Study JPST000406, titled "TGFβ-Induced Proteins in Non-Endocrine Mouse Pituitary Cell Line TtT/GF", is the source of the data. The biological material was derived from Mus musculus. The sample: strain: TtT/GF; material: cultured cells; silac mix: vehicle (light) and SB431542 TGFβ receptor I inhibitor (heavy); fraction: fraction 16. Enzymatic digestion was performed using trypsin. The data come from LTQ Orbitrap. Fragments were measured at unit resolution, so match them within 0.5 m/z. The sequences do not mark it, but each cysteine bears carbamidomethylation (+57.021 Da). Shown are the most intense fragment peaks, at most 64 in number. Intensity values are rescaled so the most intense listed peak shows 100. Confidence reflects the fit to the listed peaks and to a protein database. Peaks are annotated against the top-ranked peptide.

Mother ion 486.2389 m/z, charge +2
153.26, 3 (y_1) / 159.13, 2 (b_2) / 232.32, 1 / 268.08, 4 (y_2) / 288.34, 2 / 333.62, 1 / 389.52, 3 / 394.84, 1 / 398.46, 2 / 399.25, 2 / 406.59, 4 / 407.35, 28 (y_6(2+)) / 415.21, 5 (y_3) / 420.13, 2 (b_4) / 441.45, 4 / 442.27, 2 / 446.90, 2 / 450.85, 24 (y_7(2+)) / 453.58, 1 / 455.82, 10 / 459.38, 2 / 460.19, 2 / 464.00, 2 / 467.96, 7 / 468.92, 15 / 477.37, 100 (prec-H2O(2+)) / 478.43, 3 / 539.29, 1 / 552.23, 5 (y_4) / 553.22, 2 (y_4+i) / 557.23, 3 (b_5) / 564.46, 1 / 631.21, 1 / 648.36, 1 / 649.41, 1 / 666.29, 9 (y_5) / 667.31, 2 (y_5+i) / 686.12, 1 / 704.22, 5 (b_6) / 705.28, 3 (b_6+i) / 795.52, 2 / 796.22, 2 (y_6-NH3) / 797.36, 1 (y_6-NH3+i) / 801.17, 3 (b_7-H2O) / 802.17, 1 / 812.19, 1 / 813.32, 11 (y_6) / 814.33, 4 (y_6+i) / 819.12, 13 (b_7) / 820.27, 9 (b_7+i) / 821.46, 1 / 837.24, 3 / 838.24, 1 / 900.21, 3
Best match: ASFNHFDK[+6.0201]
Probability: 99%
PTMs: a heavy SILAC label on K8 | Chemical formula: C38[13C]6H60N12O13 | Calculated monoisotopic mass: 970.4604 Da | Mass error: +2.9 ppm | Bonds covered: 7 of 7 | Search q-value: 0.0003 | Organism: Mus musculus | Order not shown by the fragments: none